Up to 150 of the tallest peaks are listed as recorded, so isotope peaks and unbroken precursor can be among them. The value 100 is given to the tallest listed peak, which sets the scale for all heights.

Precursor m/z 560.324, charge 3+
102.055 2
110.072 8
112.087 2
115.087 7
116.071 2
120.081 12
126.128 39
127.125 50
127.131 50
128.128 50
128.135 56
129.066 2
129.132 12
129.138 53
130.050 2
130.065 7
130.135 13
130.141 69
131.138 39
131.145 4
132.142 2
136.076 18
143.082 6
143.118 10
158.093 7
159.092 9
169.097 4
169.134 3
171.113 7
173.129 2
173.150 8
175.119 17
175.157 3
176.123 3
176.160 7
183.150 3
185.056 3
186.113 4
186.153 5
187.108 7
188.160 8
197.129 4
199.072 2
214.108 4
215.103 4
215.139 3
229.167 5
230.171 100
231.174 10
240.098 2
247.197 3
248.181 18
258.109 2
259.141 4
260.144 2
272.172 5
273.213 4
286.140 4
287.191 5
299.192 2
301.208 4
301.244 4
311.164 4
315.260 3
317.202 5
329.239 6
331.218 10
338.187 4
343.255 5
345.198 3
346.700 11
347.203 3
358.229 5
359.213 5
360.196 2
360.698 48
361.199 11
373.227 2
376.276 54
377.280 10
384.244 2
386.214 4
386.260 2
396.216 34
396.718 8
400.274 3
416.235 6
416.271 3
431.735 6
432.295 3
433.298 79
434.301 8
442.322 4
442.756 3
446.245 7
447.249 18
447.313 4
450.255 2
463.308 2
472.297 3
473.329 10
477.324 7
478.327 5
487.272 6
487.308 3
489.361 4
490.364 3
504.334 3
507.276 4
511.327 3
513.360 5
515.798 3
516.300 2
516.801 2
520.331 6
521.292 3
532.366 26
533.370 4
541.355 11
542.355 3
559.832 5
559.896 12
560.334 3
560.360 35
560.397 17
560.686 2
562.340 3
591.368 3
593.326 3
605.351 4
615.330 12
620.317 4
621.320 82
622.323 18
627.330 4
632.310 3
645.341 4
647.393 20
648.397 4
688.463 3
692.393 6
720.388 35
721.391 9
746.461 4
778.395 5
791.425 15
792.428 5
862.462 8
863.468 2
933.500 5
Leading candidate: (tmt)-YGGNVAAAVDVGK(tmt)
Assignment confidence: 99%
Modifications: a TMT 6/10/11-plex tag on the N-terminus and a TMT 6/10/11-plex tag on K13; Formula: C69[13C]8H125N17[15N]2O22; Calculated mass: 1677.9456 Da; Backbone bonds with an ion: 11 of 12; Neutral mass: 1677.950 Da; Order taken from the database: Y1-G2
Interpreted peaks:
126.128: tag reporter
127.125: tag reporter
127.131: tag reporter
128.128: tag reporter
128.135: tag reporter
129.132: tag reporter
129.138: tag reporter
130.135: tag reporter
130.141: tag reporter
131.138: tag reporter
131.145: tag reporter
132.142: tag reporter iso1
136.076: imm Y
230.171: whole tag
231.174: whole tag iso1
286.140: AVD internal
376.276: y1
377.280: y1 iso1
416.271: y2-NH3
433.298: y2
434.301: y2 iso1
450.255: b2
507.276: b3
532.366: y3
533.370: y3 iso1
593.326: a4
621.320: b4
622.323: b4 iso1
647.393: y4
648.397: y4 iso1
692.393: a5
720.388: b5
721.391: b5 iso1
746.461: y5
791.425: b6
792.428: b6 iso1
862.462: b7
863.468: b7 iso1
933.500: b8

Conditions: This sample is of Emiliania huxleyi origin. Cells sonicated in SDS buffer, FASP/on-filter tryptic digest, TMT labelling, C18 desalting; nanoLC (EASY-nLC 1000, C18, 4 h gradient) on Q Exactive HF. Digest: trypsin. These are HCD spectra acquired on Q Exactive HF.